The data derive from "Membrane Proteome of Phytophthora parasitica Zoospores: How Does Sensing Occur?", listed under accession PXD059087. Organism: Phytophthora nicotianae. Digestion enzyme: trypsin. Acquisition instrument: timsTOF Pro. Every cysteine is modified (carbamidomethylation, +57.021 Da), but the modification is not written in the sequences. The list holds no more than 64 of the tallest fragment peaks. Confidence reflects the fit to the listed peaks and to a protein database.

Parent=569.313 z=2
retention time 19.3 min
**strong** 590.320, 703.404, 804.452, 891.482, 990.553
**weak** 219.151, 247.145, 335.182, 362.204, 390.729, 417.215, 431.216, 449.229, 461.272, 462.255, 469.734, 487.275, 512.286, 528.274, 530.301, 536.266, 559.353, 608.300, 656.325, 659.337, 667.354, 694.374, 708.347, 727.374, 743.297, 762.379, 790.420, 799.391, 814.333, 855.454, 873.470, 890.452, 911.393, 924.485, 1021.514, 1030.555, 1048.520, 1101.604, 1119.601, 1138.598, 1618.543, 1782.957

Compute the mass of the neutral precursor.
Neutral mass = 2 × (m/z − 1.00728) = 1136.611 Da.

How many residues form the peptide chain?
The peptide has 11 residues.

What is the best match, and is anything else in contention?
1) FVSTIEVGSAK | high

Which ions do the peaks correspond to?
* 891.482 = y9
* 804.452 = y8
* 703.404 = y7
* 590.320 = y6
* 990.553 = y10
* 873.470 = y9-H2O
* 530.301 = b5-H2O
* 417.215 = b4-H2O
* 247.145 = b2
* 461.272 = y5
* 659.337 = b6-H2O
* 219.151 = a2
* 431.216 = int. STIE
* 362.204 = y4

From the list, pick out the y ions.
y4, y5, y6, y7, y8, y9 and y10.